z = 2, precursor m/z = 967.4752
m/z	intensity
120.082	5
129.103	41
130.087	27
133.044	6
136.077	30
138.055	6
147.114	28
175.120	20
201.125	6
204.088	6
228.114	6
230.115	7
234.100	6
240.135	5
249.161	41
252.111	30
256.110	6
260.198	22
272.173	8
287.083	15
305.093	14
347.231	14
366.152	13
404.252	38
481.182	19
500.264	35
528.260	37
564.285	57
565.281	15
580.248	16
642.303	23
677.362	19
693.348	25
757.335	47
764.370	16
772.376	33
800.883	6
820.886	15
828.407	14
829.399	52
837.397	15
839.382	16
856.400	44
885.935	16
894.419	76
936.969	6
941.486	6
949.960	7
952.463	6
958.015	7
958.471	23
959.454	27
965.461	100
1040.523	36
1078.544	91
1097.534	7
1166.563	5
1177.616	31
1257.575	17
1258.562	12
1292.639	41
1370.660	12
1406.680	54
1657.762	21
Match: YIGGHNDVLAGC(cam)IC(cam)GSLK
Conf.: 99%
Modified residues: carbamidomethylation on C12 and carbamidomethylation on C14 | Elemental formula: C82H132N24O26S2
Assignments: 965.461 y9, 1078.544 y10, 894.419 y8, 564.285 y5, 1406.680 y13, 829.399 y16^2+, 757.335 b7, 856.400 b8, 129.103 y1-H2O, 1292.639 y12, 249.161 a2, 404.252 y4, 528.260 b5, 1040.523 b10, 500.264 a5, 772.376 y14^2+, 1177.616 y11, 252.111 int HN, 136.077 Y immonium, 147.114 y1, 130.087 y1-NH3, 642.303 b6, 958.471 precursor-H2O^2+, 260.198 y2, 677.362 y6, 1257.575 b12, 885.935 y17^2+, 820.886 y16-NH3^2+, 287.083 int C(cam)GS-H2O, 837.397 y7, 347.231 y3, 305.093 int C(cam)GS, 828.407 a8, 366.152 int GGHN, 1370.660 b13, 1097.534 b11, 133.044 C(cam) immonium, 952.463 b9-NH3, 800.883 y15^2+, 201.125 int SL

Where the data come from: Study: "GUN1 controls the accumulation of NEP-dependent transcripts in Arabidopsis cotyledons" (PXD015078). Sample from Arabidopsis thaliana. Soluble proteins from ground 6 DAS seedlings in HEPES buffer, short SDS-PAGE, in-gel trypsin digestion; nanoLC on a 40 cm C18 column, 60 min gradient, Q Exactive HF DDA (top 30). Sample details: strain: Col-0; genotype: wild type; material: seedlings (cotyledons); treatment: lincomycin; time: 6 days after sowing; extract: soluble protein fraction. The digest was prepared with trypsin.